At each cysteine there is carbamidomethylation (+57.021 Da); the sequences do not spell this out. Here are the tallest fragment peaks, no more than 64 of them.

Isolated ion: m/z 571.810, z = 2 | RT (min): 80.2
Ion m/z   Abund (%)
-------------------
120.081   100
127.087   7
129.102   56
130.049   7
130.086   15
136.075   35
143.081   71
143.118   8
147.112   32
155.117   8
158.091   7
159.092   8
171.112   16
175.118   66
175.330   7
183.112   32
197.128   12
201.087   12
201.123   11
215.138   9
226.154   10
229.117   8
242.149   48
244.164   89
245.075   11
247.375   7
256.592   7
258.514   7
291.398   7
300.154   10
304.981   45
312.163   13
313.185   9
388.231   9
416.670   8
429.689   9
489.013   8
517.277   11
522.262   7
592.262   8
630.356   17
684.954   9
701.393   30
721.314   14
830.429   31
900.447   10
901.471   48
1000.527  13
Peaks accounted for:
175.118	y1 +R
388.231	y3 +NV
517.277	y4 +E
630.356	y5 +L
701.393	y6 +A
830.429	y7 +E
901.471	y8 +A
143.081	b1 +[Carbamyl]-V
242.149	b2 +V
313.185	b3 +A
158.091	y1-17
300.154	internal VAE
Putative IDs:
  [Carbamyl]-VVAEALENVR: highly likely
Formula: C48H83N15O17
Explained intensity: 35%
Bonds covered: 8 of 9
Source protein: F-box only protein 22 (Fbxo22, Q78JE5)
Residues: 86-95
Protein's organism: Mus musculus
Precursor neutral mass: 1141.605 Da
Order not fixed by the main ion series: N8-V9

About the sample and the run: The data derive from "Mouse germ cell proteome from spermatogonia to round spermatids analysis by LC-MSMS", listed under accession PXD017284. The material is from Mus musculus. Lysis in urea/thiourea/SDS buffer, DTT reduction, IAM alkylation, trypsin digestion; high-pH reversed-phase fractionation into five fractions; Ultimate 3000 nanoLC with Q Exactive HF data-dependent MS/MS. Sample conditions: material: male germ cells; fraction: fraction 1. Proteolysis: trypsin. Fragmentation was carried out by HCD, with Q Exactive HF as the instrument.